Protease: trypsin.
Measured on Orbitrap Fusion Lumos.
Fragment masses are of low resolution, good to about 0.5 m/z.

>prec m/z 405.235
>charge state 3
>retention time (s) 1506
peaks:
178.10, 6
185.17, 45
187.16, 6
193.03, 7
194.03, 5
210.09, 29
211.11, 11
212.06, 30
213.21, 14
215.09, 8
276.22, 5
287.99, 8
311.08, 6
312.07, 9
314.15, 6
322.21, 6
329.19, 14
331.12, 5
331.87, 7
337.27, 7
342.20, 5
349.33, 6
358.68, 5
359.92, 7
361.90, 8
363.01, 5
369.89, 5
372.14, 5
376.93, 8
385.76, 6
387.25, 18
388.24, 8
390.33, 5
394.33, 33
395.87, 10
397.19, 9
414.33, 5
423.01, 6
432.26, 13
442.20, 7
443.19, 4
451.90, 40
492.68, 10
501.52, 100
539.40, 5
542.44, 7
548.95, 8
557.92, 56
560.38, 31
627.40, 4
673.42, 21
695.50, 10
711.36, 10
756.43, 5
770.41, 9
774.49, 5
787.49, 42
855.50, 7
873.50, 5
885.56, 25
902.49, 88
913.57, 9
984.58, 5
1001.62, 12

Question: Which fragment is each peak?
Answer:
276.22 y2
432.26 y3
560.38 y4
673.42 y5
337.27 y5^2
787.49 y6
394.33 y6^2
902.49 y7
451.90 y7^2
1001.62 y8
501.52 y8^2
557.92 y9^2
414.33 y3-H2O
770.41 y6-NH3
984.58 y8-NH3
185.17 a2

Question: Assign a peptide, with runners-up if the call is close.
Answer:
#1 VLVDNLQREK (confidence 99%)